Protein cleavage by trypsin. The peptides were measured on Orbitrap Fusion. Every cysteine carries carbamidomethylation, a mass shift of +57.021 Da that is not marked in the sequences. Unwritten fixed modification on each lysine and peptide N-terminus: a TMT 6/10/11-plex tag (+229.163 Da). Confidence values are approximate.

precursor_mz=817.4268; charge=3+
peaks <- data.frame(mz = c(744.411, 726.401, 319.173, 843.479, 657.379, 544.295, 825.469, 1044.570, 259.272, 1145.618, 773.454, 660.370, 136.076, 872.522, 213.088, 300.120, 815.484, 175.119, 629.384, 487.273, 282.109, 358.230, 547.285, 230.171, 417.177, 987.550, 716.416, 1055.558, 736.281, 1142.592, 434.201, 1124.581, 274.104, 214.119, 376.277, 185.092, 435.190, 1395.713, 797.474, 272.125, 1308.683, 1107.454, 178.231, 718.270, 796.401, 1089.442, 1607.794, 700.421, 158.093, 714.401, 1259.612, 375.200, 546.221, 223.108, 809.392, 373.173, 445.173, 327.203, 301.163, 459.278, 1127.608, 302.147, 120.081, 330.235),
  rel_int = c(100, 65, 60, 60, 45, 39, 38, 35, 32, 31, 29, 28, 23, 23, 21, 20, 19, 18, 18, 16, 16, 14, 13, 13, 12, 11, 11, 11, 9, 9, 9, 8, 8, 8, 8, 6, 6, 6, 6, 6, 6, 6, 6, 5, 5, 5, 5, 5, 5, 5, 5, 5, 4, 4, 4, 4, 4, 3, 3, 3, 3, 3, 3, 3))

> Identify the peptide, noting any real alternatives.
QEGISVPDSYTGDVILLDGSR 99%

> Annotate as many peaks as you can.
744.411: b5; 726.401: b5-18; 319.173: y3; 843.479: b6; 657.379: b4; 544.295: b3; 825.469: b6-18; 1044.570: y10; 1145.618: y11; 773.454: y7; 660.370: y6; 136.076: imm. Y; 872.522: y8; 213.088: internal PD; 300.120: internal PDS; 815.484: a6; 175.119: y1; 629.384: a4; 487.273: b2; 282.109: internal PDS-18; 358.230: b1; 547.285: y5; 230.171: whole tag; 417.177: y4-17; 987.550: y9; 716.416: a5; 1055.558: b8; 1142.592: b9; 434.201: y4; 1124.581: b9-18; 274.104: internal TGD; 185.092: internal PD-28; 1395.713: y13; 272.125: internal GDV; 1308.683: y12; 1607.794: y15; 158.093: y1-17; 373.173: internal TGDV; 301.163: y3-18; 459.278: a2; 1127.608: y11-18; 302.147: y3-17; 330.235: a1

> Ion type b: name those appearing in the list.
b1, b2, b3, b4, b5, b6, b8 and b9.

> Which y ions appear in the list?
y1, y3, y4, y5, y6, y7, y8, y9, y10, y11, y12, y13 and y15.

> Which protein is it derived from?
Surfactin synthase subunit 1 (srfAA, P27206), residues 2649 to 2669; it is shared, with other genes numbering 1.